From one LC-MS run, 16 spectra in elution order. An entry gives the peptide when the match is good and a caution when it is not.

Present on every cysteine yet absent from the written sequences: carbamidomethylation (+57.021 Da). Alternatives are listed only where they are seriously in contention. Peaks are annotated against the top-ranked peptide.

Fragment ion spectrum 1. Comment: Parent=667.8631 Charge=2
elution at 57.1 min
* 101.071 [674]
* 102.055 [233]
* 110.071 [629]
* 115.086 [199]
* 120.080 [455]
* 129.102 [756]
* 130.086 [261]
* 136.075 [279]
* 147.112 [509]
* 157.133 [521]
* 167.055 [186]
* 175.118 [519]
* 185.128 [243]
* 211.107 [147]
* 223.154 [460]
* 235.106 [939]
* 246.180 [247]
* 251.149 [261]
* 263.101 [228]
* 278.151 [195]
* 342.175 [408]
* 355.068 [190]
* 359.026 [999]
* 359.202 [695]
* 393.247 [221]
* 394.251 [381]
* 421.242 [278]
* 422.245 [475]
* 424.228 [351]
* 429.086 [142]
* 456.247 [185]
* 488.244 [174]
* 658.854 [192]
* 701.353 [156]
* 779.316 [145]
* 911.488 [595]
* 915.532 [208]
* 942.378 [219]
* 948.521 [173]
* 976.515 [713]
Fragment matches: 175.12 -> y1 +R, 359.20 -> y3 +PS, 488.24 -> y4 +E, 701.35 -> y6 +NV, 911.49 -> y8 +PI, 456.25 -> y8^2+, 211.11 -> b2 +LN[Ammonia-loss], 424.23 -> b4 +GR, 976.52 -> b9, 342.18 -> y3-17, 948.52 -> a9, 658.85 -> prec-18^2+, 102.06 -> immonium E
Possible sequences:
  LN[Ammonia-loss]GRPINVEPSR [more likely than not, 70%]

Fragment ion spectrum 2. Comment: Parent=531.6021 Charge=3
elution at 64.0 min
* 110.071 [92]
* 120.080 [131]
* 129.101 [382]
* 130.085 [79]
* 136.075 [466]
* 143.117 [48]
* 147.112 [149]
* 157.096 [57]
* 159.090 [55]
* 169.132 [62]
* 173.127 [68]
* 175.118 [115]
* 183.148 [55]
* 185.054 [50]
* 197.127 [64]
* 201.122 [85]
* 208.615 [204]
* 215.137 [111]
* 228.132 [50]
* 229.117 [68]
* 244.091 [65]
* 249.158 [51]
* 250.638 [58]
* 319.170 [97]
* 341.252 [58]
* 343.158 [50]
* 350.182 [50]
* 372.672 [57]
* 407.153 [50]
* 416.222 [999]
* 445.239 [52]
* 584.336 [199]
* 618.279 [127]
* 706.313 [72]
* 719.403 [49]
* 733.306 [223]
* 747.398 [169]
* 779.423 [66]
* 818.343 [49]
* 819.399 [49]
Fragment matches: 175.12 -> y1 +R, 319.17 -> y3 +SG, 416.22 -> y4 +P, 208.62 -> y4^2+, 618.28 -> y6 +SD, 733.31 -> y7 +D, 341.25 -> b3 +KIV, 584.34 -> b5 +QD, 747.40 -> b6 +Y, 719.40 -> a6, 201.12 -> internal-LD-28, 228.13 -> internal-VQ, 229.12 -> internal-LD, 244.09 -> internal-QD, 343.16 -> internal-VQD, 407.15 -> internal-QDY, 136.08 -> immonium Y
Possible sequences:
  KIVQDYLDSDPSGR [almost certain, 99%]
Molecular formula: C68H109N19O25
Monoisotopic mass: 1591.7842 Da
Share of listed intensity explained: 62%
Protein: Scinderin like a (scinla, A0A671V506)

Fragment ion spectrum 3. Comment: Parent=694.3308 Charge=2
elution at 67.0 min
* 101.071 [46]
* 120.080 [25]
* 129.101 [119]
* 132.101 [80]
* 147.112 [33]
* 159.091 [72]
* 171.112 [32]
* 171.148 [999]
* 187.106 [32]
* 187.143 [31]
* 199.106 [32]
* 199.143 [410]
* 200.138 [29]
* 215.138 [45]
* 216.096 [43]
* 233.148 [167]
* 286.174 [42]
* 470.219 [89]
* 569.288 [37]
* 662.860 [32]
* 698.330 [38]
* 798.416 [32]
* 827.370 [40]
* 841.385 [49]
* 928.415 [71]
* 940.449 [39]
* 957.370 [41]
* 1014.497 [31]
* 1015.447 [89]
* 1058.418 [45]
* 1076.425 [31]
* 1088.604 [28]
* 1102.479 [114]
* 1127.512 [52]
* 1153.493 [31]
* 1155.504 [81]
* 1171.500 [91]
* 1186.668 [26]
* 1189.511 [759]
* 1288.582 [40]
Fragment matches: none made
Possible sequences: not identified

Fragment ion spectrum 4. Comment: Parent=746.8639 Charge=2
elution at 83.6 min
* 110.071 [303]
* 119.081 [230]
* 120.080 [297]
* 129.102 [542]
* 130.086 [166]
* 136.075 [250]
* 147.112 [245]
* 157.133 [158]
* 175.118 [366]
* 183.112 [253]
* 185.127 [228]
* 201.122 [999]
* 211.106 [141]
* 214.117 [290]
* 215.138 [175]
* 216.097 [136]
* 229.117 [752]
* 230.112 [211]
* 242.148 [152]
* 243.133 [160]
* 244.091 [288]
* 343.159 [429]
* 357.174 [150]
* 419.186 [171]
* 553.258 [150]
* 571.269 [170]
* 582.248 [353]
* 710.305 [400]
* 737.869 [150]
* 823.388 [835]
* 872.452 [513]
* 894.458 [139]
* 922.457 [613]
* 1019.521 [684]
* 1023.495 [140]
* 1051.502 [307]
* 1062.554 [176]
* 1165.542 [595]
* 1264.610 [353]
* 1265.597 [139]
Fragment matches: 419.19 -> y3 +RED, 582.25 -> y4 +Y, 710.31 -> y5 +Q, 823.39 -> y6 +L, 922.46 -> y7 +V, 1051.50 -> y8 +E, 1165.54 -> y9 +N, 1264.61 -> y10 +V, 229.12 -> b2 +EV, 571.27 -> b5 +VNE, 211.11 -> b2-18, 553.26 -> b5-18, 894.46 -> b8-17, 201.12 -> a2, 214.12 -> internal-VN, 216.10 -> internal-NE-28, 242.15 -> internal-LQ, 244.09 -> internal-NE, 343.16 -> internal-VNE, 136.08 -> immonium Y
Possible sequences:
  EVVNEVLQYRED [almost certain, 99%]
Molecular formula: C64H101N17O24
Monoisotopic mass: 1491.7205 Da
Share of listed intensity explained: 59%
Protein: Periplakin (PPL, A0A671V0I1)

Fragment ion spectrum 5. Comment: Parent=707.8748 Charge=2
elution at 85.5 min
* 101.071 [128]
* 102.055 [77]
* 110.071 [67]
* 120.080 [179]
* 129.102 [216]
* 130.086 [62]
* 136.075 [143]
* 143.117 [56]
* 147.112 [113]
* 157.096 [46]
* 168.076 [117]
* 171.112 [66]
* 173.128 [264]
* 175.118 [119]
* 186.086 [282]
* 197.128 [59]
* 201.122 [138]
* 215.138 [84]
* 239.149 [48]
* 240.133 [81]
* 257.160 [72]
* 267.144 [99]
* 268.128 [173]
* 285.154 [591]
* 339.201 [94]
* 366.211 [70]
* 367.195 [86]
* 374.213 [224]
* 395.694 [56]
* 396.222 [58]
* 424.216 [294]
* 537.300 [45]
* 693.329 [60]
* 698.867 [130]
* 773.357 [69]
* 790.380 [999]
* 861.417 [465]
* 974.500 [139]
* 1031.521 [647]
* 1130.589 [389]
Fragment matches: 175.12 -> y1 +R, 374.21 -> y3 +QA, 693.33 -> y6 +GFD, 790.38 -> y7 +P, 395.69 -> y7^2+, 861.42 -> y8 +A, 974.50 -> y9 +I, 1031.52 -> y10 +G, 1130.59 -> y11 +V, 186.09 -> b2 +QG, 285.15 -> b3 +V, 773.36 -> y7-17, 168.08 -> b2-18, 267.14 -> b3-18, 268.13 -> b3-17, 366.21 -> b4-18, 367.20 -> b4-17, 424.22 -> b5-17, 537.30 -> b6-17, 101.07 -> a1, 257.16 -> a3, 698.87 -> prec-18^2+, 129.10 -> internal-GV-28, 143.12 -> internal-GI-28, 157.10 -> internal-GV, 171.11 -> internal-GI, 339.20 -> internal-GIAP, 120.08 -> immonium F
Possible sequences:
  QGVVGIAPGFDQAR [more likely than not, 75%]

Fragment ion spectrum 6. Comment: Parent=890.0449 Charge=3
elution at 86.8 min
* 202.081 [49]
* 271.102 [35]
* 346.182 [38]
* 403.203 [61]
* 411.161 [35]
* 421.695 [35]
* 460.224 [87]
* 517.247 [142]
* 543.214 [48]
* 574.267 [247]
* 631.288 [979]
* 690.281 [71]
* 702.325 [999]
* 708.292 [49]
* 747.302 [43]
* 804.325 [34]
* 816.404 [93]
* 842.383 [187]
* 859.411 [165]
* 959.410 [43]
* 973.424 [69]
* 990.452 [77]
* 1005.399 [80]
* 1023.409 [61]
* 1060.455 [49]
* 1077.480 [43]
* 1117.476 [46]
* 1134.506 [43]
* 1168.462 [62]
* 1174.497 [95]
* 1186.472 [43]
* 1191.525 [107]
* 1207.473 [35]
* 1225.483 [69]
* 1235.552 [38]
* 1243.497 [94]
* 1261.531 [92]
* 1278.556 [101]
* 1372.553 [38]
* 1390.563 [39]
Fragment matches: 990.45 -> b8, 1077.48 -> b9 +S, 1235.55 -> b11 +AS, 973.42 -> b8-17, 1060.46 -> b9-17
Possible sequences:
  CITSDWVQSASPGDSSCPQCGVNVG [about even, 40%]

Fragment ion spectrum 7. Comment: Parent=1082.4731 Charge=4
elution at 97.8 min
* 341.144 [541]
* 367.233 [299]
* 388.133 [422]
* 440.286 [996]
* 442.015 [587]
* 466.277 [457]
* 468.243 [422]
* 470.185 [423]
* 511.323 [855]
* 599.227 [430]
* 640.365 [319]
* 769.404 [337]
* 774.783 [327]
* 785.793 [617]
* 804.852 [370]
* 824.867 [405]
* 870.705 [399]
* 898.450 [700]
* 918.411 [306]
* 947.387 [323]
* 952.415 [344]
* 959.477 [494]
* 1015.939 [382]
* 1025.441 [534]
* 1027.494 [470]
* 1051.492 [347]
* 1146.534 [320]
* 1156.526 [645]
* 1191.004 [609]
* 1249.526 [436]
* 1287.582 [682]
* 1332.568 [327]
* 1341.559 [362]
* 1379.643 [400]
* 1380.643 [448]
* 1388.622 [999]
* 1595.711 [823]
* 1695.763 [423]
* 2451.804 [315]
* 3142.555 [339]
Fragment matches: 440.29 -> y4, 511.32 -> y5 +A, 640.37 -> y6 +E, 769.40 -> y7 +E, 898.45 -> y8 +E, 1027.49 -> y9 +E, 1156.53 -> y10 +E, 1287.58 -> y11 +M, 1388.62 -> y12 +T, 1025.44 -> b20^2+, 1191.00 -> b23^2+ +TTE, 1341.56 -> b26^2+ +ETA, 1332.57 -> b26-18^2+, 341.14 -> internal-EPGG, 388.13 -> internal-EEE
Possible sequences:
  EAEPN[Deamidated]EEEPGGGDRGPEVQATTEETAQETMEEEEEAPVPK [less likely, 35%]
  EAEPNEEEPGGGDRGPEVQATTEETAQETMEEEEEAPVPK as its M+1 isotope [less likely, 25%]
  EAEPNEEEPGGGDR[Deamidated]GPEVQATTEETAQETMEEEEEAPVPK [less likely, 10%]

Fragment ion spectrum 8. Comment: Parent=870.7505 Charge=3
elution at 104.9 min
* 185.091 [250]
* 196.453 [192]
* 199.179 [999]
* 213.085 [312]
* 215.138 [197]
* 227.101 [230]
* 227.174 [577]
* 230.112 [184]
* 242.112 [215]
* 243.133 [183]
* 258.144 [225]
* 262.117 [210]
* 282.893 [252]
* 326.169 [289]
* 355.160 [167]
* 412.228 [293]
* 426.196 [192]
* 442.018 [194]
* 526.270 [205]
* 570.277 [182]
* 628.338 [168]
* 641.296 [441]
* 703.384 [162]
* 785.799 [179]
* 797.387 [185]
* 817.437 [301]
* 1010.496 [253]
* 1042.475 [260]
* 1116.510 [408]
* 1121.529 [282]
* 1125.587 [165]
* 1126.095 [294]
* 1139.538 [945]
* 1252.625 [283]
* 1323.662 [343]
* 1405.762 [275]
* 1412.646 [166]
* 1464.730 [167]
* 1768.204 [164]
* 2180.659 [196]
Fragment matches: 412.23 -> y3 +HQK, 526.27 -> y4 +N, 641.30 -> y5 +N[Deamidated], 1010.50 -> y8 +QQL, 1139.54 -> y9 +E, 570.28 -> y9^2+, 1252.63 -> y10 +I, 1323.66 -> y11 +A, 227.17 -> b2 +LI, 258.14 -> y2-17, 1121.53 -> y9-18, 199.18 -> a2, 215.14 -> internal-IE-28, 243.13 -> internal-IE
Possible sequences:
  LIETASWGDDQAAIEQQLN[Deamidated]NHQK [highly likely, 85%]
  LIETASWGDDQAAIEQQLNN[Deamidated]HQK [less likely, 5%]
Molecular formula: C111H172N32O41
Monoisotopic mass: 2609.2358 Da
Share of listed intensity explained: 48%
Protein: Desmoplakin b (LOC115591463, A0A671W225)

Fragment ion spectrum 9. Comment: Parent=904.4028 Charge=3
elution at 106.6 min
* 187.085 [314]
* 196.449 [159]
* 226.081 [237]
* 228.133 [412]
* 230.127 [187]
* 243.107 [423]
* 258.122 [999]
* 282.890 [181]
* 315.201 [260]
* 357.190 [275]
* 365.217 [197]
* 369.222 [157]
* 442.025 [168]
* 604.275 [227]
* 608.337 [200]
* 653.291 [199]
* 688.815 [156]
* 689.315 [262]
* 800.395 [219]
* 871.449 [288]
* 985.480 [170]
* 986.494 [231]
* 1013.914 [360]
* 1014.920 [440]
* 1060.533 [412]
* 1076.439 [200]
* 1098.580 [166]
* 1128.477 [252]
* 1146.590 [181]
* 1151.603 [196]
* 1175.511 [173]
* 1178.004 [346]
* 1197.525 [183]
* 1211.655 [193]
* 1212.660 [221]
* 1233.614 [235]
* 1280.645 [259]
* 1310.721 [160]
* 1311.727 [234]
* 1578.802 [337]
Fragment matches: 315.20 -> y3 +PAK, 604.28 -> y5 +CE, 800.40 -> y7 +PV, 1013.91 -> y19^2+, 258.12 -> b2 +AW, 357.19 -> b3 +V, 1128.48 -> y10-17, 230.13 -> a2, 243.11 -> internal-GGQ
Possible sequences:
  AWVVDLPGHVCGGCGGQCPVCEPAK as its M+1 isotope [more likely than not, 80%]

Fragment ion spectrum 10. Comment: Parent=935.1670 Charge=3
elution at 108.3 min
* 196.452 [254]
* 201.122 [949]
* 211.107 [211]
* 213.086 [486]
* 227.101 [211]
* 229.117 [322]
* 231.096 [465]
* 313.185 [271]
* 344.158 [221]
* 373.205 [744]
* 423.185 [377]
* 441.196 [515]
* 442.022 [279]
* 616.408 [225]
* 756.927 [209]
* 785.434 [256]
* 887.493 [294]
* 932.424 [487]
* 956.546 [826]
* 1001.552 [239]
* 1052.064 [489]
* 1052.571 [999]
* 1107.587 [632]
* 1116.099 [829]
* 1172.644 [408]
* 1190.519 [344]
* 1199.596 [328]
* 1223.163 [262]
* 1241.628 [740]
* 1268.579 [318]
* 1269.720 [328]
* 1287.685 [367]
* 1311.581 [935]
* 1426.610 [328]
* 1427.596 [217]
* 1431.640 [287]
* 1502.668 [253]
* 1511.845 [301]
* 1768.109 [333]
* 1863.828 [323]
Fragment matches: 616.41 -> y5, 956.55 -> y8 +PQD, 1269.72 -> y11 +GQK, 1511.85 -> y13 +LE, 887.49 -> y15^2+ +YV, 1001.55 -> y17^2+ +DI, 1052.06 -> y18^2+ +T, 1116.10 -> y19^2+ +Q, 1172.64 -> y20^2+ +I, 1223.16 -> y21^2+ +T, 1287.69 -> y22^2+ +E, 229.12 -> b2 +EV, 1107.59 -> y19-17^2+, 211.11 -> b2-18, 441.20 -> b4-18, 1241.63 -> b22-18^2+, 201.12 -> a2, 213.09 -> internal-ET-18, 231.10 -> internal-ET, 1052.57 -> y18^2+ M+1
Possible sequences:
  EVETIQTDIYVLEGQKPQDTIVKR as its M+1 isotope [highly likely, 90%]
Molecular formula: C123H204N32O42
Monoisotopic mass: 2801.4811 Da
Share of listed intensity explained: 59%
Protein: Periplakin (PPL, A0A671V0I1)

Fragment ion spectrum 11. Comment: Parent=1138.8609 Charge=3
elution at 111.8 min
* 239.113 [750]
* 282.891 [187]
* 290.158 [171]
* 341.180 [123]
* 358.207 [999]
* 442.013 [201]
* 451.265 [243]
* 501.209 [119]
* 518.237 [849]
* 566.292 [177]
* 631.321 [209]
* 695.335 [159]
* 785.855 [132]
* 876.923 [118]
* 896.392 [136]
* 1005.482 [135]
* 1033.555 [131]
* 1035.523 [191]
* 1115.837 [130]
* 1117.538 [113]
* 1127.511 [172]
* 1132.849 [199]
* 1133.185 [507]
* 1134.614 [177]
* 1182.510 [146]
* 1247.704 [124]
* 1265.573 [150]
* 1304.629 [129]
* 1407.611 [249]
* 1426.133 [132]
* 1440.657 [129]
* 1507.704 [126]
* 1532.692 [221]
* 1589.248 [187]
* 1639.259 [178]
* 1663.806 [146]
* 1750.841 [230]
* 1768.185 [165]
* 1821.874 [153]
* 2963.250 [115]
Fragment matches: 358.21 -> y3 +PNK, 518.24 -> y4 +C, 631.32 -> y5 +I, 1035.52 -> y8 +YQL, 1265.57 -> y10 +DD, 1507.70 -> y12 +NK, 1663.81 -> y14 +GV, 1750.84 -> y15 +S, 1821.87 -> y16 +A, 1639.26 -> y30^2+, 239.11 -> b2 +HT, 451.27 -> b4 +IV, 566.29 -> b5 +D, 695.34 -> b6 +E, 1182.51 -> b11, 1407.61 -> b14 +GPA, 341.18 -> y3-17, 501.21 -> y4-17, 1440.66 -> b27-17^2+, 1132.85 -> prec-18^3+, 1133.19 -> prec-17^3+
Possible sequences:
  HTIVDENSNGN[Deamidated]GPAWASGVNKDDYQLICPNK [more likely than not, 65%]
  HTIVDENSN[Deamidated]GNGPAWASGVNKDDYQLICPNK [less likely, 25%]

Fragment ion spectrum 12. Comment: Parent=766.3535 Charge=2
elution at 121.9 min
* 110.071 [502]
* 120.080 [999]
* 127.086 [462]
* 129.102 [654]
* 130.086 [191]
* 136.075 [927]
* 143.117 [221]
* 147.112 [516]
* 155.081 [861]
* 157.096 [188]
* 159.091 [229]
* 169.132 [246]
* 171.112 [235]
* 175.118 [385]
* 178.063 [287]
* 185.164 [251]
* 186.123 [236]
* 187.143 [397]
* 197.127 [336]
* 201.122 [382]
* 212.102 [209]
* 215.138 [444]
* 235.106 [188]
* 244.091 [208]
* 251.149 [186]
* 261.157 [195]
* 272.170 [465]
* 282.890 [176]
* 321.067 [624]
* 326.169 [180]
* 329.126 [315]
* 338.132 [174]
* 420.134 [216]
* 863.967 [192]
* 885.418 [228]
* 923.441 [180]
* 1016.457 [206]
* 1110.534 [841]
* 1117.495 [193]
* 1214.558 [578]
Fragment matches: 885.42 -> y6, 1016.46 -> y7 +M, 1117.50 -> y8 +T, 1214.56 -> y9 +P, 155.08 -> b2 +GP, 127.09 -> a2, 136.08 -> immonium Y, 159.09 -> immonium W
Possible sequences:
  GPYPTMYTYRPW [more likely than not, 80%]

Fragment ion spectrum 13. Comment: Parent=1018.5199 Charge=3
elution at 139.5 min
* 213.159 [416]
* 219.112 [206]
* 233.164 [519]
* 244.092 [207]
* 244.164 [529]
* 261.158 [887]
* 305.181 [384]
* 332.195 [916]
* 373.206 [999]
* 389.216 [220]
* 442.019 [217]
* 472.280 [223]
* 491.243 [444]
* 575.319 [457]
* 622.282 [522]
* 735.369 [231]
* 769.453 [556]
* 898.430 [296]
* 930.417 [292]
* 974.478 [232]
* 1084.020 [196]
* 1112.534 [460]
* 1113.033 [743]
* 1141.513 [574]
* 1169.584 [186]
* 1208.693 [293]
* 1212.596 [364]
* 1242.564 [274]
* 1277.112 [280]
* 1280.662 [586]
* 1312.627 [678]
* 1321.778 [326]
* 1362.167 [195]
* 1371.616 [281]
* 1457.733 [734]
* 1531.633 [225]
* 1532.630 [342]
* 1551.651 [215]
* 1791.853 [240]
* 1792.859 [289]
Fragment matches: 305.18 -> y3 +TGK, 491.24 -> y5 +GE, 622.28 -> y6 +M, 735.37 -> y7 +I, 898.43 -> y8 +Y, 1141.51 -> y11 +GDA, 1242.56 -> y12 +T, 1531.63 -> y14 +CE, 213.16 -> b2 +LV, 769.45 -> b7, 1208.69 -> b12, 1321.78 -> b13 +L, 244.09 -> internal-GDA, 1532.63 -> y14 M+1
Possible sequences:
  LVVETARPGVSVLSLCETGDAYIMGETGK as its M+1 isotope [highly likely, 90%]
Molecular formula: C131H218N34O45S2
Monoisotopic mass: 3051.5257 Da
Share of listed intensity explained: 31%
Protein: Proliferation-associated 2G4, a (PA2G4, A0A671WCM6)

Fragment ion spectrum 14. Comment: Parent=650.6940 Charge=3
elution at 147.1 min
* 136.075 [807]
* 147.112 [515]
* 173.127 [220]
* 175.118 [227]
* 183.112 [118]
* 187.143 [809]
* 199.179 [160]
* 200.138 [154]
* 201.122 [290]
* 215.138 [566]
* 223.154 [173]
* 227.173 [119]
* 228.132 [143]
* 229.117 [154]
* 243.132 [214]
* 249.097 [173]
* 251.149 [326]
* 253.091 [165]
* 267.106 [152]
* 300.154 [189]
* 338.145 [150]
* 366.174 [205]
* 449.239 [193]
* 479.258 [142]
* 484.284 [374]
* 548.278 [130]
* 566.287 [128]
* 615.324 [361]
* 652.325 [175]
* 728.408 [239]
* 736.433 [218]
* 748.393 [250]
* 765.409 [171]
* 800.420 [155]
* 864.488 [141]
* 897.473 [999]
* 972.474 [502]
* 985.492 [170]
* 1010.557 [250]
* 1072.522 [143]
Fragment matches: 147.11 -> y1 +K, 736.43 -> y6, 864.49 -> y7 +Q, 484.28 -> b4, 615.32 -> b5 +M, 728.41 -> b6 +L, 972.47 -> b8 +ED
Possible sequences:
  RLVDMLEDIQNSLFKK as its M+1 isotope [highly likely, 90%]
Molecular formula: C86H145N23O26S
Monoisotopic mass: 1948.0452 Da
Share of listed intensity explained: 22%
Protein: Bifunctional glutamate/proline--tRNA ligase (EPRS1, A0A671YUF6)

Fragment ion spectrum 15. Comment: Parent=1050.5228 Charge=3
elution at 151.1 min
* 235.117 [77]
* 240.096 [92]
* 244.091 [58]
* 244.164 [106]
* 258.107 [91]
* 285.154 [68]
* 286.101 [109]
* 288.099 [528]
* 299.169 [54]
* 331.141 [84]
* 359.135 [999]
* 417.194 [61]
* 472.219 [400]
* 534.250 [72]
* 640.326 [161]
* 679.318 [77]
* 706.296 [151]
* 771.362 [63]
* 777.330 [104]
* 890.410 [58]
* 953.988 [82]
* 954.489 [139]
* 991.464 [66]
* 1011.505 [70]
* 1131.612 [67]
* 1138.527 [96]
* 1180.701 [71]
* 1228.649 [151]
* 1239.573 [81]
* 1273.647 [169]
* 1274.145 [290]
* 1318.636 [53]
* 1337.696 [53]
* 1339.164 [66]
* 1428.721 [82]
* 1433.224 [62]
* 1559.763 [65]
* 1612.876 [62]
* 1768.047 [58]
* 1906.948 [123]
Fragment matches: 534.25 -> y4, 706.30 -> y6 +GD, 777.33 -> y7 +A, 890.41 -> y8 +L, 991.46 -> y9 +T, 1138.53 -> y10 +F, 1239.57 -> y11 +T, 1011.51 -> b10
Possible sequences:
  EAVAGQLDNLYTSALLSYTFTLAGDEETR as its M+1 isotope [highly likely, 90%]
Molecular formula: C138H214N34O50
Monoisotopic mass: 3147.5248 Da
Share of listed intensity explained: 13%
Protein: Alpha-2-macroglobulin-like (LOC115569121, A0A671ULM8)

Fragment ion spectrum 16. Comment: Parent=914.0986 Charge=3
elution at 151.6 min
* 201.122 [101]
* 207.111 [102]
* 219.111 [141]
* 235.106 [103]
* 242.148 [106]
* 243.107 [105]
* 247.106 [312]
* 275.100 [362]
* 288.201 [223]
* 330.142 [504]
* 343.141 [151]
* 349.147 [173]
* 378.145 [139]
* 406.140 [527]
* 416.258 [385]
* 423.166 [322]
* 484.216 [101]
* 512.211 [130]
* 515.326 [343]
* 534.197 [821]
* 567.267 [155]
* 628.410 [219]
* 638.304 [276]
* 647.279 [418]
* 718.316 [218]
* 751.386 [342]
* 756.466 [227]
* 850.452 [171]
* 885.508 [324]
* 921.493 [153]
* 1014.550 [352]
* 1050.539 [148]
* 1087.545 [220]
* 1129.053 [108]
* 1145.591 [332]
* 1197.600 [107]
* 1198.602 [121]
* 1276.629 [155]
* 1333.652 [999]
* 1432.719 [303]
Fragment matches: 567.27 -> y4, 638.30 -> y5 +A, 751.39 -> y6 +I, 850.45 -> y7 +V, 921.49 -> y8 +A, 1050.54 -> y9 +E, 1197.60 -> y10 +F, 235.11 -> b2 +AY, 349.15 -> b3 +N, 512.21 -> b4 +Y, 207.11 -> a2, 484.22 -> a4, 1198.60 -> y10 M+1
Possible sequences:
  AYNYISDEVDSQSAFEAVIAMFNR [highly likely, 90%]
Molecular formula: C121H178N30O41S
Monoisotopic mass: 2739.2486 Da
Share of listed intensity explained: 20%
Protein: UDP-glucose ceramide glucosyltransferase-like 1 (UGGT1, A0A671YMB6)

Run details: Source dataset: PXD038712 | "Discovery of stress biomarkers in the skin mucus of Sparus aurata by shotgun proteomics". Sample source (organism): Sparus aurata. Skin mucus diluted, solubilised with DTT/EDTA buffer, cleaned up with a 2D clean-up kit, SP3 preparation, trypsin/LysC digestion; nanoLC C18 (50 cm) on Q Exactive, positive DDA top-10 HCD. Recorded for this sample: material: skin mucus; treatment: hypoxia. The digesting enzyme was trypsin. The instrument used was Q Exactive.